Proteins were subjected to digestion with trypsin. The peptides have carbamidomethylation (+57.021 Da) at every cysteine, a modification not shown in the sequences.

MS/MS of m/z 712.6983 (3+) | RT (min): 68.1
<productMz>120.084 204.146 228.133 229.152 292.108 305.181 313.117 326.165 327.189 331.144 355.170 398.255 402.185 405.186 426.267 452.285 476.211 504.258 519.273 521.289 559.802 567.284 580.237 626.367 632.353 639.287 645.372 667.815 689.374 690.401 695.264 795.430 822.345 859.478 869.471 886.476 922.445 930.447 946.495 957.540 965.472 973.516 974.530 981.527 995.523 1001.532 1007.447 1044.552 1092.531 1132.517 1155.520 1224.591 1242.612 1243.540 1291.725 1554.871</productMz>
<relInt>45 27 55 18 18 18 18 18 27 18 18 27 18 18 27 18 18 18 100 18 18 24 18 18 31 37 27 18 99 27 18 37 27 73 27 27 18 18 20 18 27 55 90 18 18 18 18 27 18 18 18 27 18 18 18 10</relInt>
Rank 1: VQVVAEGFDFANGIGISLDGK
Match confidence: 0.90
PTMs: none
Elemental formula: C96H150N24O31
Explained intensity: 31%
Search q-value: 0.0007
Neutral mass: 2135.073 Da
Stretches of unproven order: V1-Q2, A5-F10, G13-I14, S17-K21
Ion assignments:
mz,ion
519.273,y(5)
632.353,y(6)
689.374,y(7)
859.478,y(9)
973.516,y(10)
1044.552,y(11)
228.133,b(2)
426.267,b(4)
1092.531,b(10)